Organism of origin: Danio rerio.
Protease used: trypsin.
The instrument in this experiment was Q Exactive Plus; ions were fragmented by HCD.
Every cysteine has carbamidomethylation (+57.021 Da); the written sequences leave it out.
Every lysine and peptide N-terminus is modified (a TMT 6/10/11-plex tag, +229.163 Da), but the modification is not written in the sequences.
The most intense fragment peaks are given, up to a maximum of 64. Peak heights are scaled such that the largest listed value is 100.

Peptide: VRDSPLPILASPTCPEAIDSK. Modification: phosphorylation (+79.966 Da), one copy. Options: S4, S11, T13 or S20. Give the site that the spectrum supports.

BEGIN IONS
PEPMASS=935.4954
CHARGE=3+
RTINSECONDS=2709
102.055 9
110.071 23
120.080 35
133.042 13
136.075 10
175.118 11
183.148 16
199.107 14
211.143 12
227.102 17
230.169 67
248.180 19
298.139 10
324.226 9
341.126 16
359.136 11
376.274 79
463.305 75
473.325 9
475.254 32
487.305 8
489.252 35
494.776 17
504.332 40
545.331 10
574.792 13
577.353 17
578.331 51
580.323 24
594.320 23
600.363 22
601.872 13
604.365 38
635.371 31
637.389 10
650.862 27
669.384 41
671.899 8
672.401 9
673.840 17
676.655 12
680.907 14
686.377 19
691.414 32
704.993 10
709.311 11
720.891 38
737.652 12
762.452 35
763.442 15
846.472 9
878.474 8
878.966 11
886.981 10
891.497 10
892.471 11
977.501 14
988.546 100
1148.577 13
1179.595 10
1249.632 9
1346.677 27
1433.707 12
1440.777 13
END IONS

Fits S4, not S11: b6^2 at 489.252, b8^2 at 594.320 and b9^2 at 650.862. On the basis of b6^2 at 489.252, b9^2 at 650.862 and y10 at 1346.677, the site that fits is S4, not T13. A fit to y2 at 463.305, y3 at 578.331 and y7 at 988.546 is obtained with S4 and not with S20. The modification lies on S4, hence VRDS(ph)PLPILASPTCPEAIDSK.

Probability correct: 99%
What each peak is: {"y1": 376.274, "y2": 463.305, "y3": 578.331, "y4": 691.414, "y5": 762.452, "y6": 891.497, "y7": 988.546, "y7^2": 494.776, "y8": 1148.577, "y8^2": 574.792, "y9": 1249.632, "y10": 1346.677, "y10^2": 673.840, "y11": 1433.707, "b3": 600.363, "b6": 977.501, "b6^2": 489.252, "b8^2": 594.320, "b9^2": 650.862, "b10^2": 686.377, "b4-H3PO4": 669.384, "b8-H3PO4^2": 545.331, "b9-H3PO4^2": 601.872, "b10-H3PO4^2": 637.389, "b11-H2O": 1440.777, "b11-H3PO4^2": 680.907, "b11-H2O^2": 720.891, "internal PL-CO": 183.148, "internal PT": 199.107, "internal PL": 211.143, "internal PE": 227.102, "internal PEA": 298.139, "internal LPI": 324.226, "internal PTC-H2O": 341.126, "internal PTC": 359.136, "Imm-E": 102.055, "Imm-C(cam)": 133.042, "whole tag": 230.169}